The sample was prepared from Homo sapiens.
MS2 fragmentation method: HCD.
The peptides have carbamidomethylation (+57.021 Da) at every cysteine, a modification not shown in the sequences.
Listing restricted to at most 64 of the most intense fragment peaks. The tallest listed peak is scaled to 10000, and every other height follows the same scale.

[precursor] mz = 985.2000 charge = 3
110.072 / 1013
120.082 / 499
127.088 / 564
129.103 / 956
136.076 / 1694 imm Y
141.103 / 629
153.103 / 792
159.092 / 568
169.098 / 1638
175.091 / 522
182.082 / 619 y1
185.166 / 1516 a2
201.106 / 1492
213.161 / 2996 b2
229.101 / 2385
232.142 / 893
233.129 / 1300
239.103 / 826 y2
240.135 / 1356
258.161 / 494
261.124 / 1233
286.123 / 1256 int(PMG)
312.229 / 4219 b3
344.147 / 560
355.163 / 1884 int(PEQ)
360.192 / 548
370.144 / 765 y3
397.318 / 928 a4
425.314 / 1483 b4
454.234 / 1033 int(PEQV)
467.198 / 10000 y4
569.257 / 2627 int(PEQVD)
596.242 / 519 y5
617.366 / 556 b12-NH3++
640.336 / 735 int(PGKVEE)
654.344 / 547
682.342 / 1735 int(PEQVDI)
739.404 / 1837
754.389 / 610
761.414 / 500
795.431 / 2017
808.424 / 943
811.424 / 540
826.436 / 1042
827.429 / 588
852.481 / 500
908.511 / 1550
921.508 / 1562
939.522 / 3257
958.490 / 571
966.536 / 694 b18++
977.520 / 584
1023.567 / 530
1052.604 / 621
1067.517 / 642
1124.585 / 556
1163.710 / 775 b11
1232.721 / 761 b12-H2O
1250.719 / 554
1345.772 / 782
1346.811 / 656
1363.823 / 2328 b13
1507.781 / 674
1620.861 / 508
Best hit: IVVIPGKVEEVSLPEQVDIIISEPMGY
Probability: 0.90
PTMs: none | Explained intensity: 50% | Backbone bonds with an ion: 11 of 26 | Organism: Homo sapiens | Observed mass: 2952.578 Da | Residues whose order the peaks leave open: I1-V2, P5-V11, S12-L13, P14-D18, I19-S22